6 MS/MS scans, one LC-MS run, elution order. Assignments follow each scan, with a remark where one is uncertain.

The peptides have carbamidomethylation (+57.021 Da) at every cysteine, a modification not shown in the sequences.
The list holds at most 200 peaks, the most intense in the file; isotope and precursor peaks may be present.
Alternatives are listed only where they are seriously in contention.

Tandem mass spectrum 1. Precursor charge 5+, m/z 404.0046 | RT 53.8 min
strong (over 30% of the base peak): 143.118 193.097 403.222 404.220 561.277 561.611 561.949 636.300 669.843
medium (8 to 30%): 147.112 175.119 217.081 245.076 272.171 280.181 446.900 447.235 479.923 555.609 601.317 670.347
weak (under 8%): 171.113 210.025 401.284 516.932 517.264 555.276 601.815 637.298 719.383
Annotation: 147.112: y1 +K; 280.181: y5++; 601.317: y11++; 669.843: y12++ +H; 446.900: y12+++; 719.383: y13++ +V; 479.923: y13+++; 561.277: y15+++ +DE; 171.113: b2 +LG; 143.118: a2; 217.081: int DE-CO; 245.076: int DE; 447.235: y12+++ isotope; 561.611: y15+++ isotope; 561.949: y15+++ 2nd isotope; 601.815: y11++ isotope; 670.347: y12++ isotope
Interpretation: LGYDEVHNARGEDGKNIK via the M+1 peak (high)
Monoisotopic mass: 2013.9868 Da | Neutral mass: 2014.987 Da (M+1 peak)

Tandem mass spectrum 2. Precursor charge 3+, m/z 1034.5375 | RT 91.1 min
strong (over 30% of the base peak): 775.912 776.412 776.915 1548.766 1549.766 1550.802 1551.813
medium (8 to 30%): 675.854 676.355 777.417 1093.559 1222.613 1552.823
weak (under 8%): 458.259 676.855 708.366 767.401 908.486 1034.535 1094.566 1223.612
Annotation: no assignments
Interpretation: FDNARVVDFSAQAELMVNRLFASWLAK via the M+3 peak (low)
Neutral mass: 3100.591 Da (M+3 peak)

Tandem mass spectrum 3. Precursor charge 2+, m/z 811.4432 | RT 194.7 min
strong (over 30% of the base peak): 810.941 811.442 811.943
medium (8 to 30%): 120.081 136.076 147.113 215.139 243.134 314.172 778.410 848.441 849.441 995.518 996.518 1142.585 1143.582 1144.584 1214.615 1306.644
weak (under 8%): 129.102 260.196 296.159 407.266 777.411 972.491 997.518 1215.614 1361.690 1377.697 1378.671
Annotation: 147.113: y1 +K; 260.196: y2 +L; 407.266: y3 +F; 972.491: b9; 1214.615: b11 +IE; 1361.690: b12 +F; 129.102: y1-H2O; 810.941: precursor++; 120.081: immonium F; 811.442: precursor++ isotope; 811.943: precursor++ 2nd isotope; 1215.614: b11 isotope
Interpretation: MRDALNTGLIEFLK via the M+1 peak (high)
Monoisotopic mass: 1619.8705 Da | Neutral mass: 1620.872 Da (M+1 peak)

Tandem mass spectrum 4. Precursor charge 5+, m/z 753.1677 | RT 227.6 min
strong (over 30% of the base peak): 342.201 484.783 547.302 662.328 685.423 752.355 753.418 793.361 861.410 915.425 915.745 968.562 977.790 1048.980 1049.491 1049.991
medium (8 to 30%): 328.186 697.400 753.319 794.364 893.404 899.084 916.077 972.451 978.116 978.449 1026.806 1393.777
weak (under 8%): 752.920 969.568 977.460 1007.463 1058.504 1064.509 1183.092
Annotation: 685.423: y6; 968.562: y8 +PW; 484.783: y8++; 1393.777: y12; 697.400: y12++; 915.425: y22+++; 977.460: y23+++ +W; 342.201: b3 +IEV; 893.404: b21+++; 328.186: int EVV; 969.568: y8 isotope; 977.790: y23+++ isotope; 978.116: y23+++ 2nd isotope; 978.449: y23+++ 3rd isotope
Interpretation: IEVVELFWYGCPHCYHFEPTINPWAEKLPK via the M+2 peak (low)
Neutral mass: 3760.802 Da (M+2 peak)

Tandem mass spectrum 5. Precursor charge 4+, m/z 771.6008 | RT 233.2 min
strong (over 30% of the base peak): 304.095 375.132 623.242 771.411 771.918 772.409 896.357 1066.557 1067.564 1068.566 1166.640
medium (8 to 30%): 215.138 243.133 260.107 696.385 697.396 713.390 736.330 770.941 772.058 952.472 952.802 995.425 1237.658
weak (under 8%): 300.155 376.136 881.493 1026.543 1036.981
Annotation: 623.242: y5; 736.330: y6 +I; 896.357: y7 +C; 995.425: y8 +V; 243.133: b2 +EI; 215.138: a2; 300.155: int IAD
Interpretation: EIIADAVEYMVNAHCADAIVCISNCDK via the M+2 peak (low)
Neutral mass: 3082.374 Da (M+2 peak)

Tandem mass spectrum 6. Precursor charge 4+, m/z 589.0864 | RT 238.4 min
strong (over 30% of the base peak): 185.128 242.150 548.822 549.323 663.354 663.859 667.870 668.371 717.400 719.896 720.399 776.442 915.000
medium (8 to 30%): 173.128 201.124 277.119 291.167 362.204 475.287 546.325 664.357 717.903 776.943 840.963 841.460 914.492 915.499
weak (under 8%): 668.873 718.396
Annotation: 548.822: y9++; 663.354: y12++ +GGD; 719.896: y13++ +L; 776.442: y14++ +L; 840.963: y15++ +E; 914.492: y16++ +F; 185.128: b2 +AL; 242.150: int LQ; 277.119: int FE; 549.323: y9++ isotope; 663.859: y12++ isotope; 664.357: y12++ 2nd isotope; 720.399: y13++ isotope; 776.943: y14++ isotope; 841.460: y15++ isotope; 915.000: y16++ isotope; 915.499: y16++ 2nd isotope
Interpretation: ALLQVFELLGGDHPLVGVYRR via the M+1 peak (high)
Monoisotopic mass: 2351.3114 Da | Neutral mass: 2352.316 Da (M+1 peak)

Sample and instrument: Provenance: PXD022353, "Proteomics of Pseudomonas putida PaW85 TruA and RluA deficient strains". Organism(s): Pseudomonas putida KT2440. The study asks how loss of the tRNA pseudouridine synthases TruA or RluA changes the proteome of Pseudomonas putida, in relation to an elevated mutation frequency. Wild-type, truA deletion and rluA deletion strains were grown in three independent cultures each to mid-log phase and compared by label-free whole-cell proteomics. The sample: strain: PaW85 (KT2440 isogenic); material: whole cells; genotype: wild type; medium: M9 glucose + casamino acids; time: mid-log phase. The proteins were cleaved with trypsin. Spectra were acquired on LTQ Orbitrap XL.